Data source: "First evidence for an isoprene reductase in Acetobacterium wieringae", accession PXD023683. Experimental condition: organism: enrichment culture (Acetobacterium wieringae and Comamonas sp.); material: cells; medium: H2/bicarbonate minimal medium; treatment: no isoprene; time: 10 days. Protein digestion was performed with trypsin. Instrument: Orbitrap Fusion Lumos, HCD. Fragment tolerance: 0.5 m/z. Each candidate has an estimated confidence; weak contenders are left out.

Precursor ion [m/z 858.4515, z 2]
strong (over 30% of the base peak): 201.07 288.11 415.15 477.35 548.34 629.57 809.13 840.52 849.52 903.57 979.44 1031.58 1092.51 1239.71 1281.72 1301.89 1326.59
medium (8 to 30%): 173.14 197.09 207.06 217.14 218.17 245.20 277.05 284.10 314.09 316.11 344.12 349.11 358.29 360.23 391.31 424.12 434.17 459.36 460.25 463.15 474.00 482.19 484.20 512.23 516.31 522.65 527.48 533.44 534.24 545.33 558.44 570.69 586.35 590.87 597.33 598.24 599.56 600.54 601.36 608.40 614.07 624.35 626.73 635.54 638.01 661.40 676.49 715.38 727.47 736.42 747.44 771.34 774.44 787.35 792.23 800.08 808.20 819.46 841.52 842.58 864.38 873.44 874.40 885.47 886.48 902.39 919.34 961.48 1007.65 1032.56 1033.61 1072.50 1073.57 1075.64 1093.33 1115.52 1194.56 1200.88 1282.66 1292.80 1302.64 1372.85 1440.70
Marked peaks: 360.23 = y4, 459.36 = y5 +V, 601.36 = y7 +AA, 715.38 = y8 +N, 358.29 = y8²⁺, 1072.50 = y11 +DEI, 1301.89 = y13 +TQ, 1372.85 = y14 +A, 809.13 = y16²⁺ +PF, 197.09 = b2 +VP, 344.12 = b3 +F, 415.15 = b4 +A, 516.31 = b5 +T, 1115.52 = b10, 512.23 = y6-H2O, 316.11 = a3, 849.52 = precursor-H2O²⁺
Proposed peptide: VPFATQDEINAAVAAAK
Confidence: very high
Elemental formula: C76H122N20O25; Calculated mass: 1714.8890 Da; Mass error: -0.3 ppm; Backbone bonds with an ion: 10 of 16; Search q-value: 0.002; Residues whose order the peaks leave open: D7-I9, A14-K17